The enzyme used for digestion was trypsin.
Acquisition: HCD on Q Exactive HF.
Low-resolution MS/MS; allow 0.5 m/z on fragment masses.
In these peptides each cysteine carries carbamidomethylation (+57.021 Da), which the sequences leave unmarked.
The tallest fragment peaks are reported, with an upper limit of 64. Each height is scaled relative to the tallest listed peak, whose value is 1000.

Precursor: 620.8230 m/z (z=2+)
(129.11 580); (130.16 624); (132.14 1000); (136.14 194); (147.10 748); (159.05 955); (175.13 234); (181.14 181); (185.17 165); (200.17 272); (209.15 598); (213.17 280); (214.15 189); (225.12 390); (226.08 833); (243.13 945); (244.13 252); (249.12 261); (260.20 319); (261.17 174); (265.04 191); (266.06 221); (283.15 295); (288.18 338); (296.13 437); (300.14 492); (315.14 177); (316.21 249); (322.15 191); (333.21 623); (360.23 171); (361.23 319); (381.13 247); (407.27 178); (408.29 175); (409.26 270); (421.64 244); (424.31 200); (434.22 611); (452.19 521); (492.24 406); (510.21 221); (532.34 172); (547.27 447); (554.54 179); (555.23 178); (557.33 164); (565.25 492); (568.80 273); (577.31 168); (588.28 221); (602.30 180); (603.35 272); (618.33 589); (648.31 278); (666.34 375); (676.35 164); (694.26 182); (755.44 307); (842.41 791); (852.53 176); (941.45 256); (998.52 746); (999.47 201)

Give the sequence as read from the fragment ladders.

The precursor, m/z 620.8230 with charge state 2+, has neutral mass 1239.631 Da.

y ions read from the C-terminal end; the starting point is water plus a proton (19.018):
y1 147.10: +128.08 = K/Q
y2 333.21: +186.11 = W
y3 434.22: +101.01 = T
y4 547.27: +113.05 = L/I
y5 618.33: +71.06 = A
y6 755.44: +137.11 = H
y7 842.41: +86.97 = S
y8 941.45: +99.04 = V
y9 998.52: +57.07 = G
How far from the last y ion to MH+? 242.12 = a gap that fits E + L/I, or K/Q + N (order open)

Start at 1.007 (a proton) and follow the b series from the N-terminus:
b2 243.13: +242.12 = a gap that fits E + L/I, or K/Q + N (order open)
b3 300.14: +57.01 = G
b? 694.26: +394.12 = a stretch of undetermined residues

Putting the steps together: {242.12}GVSHALTW(K/Q). This is not a full sequence. Mass does not tell L from I, so L stands for either.

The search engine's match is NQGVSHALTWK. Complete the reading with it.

- NQ: calculated 242.102, observed 242.12
Whole peptide: calculated 1239.636 Da, measured 1239.631.

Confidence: high
Annotated peaks: {"147.10": "y1", "333.21": "y2", "434.22": "y3", "547.27": "y4", "618.33": "y5", "755.44": "y6", "842.41": "y7", "421.64": "y7(2+)", "941.45": "y8", "998.52": "y9", "243.13": "b2", "300.14": "b3", "694.26": "b7", "129.11": "y1-18", "315.14": "y2-18", "225.12": "b2-18", "226.08": "b2-17", "283.15": "b3-17", "381.13": "b4-18", "676.35": "b7-18", "159.05": "imm. W", "999.47": "y9 iso1"}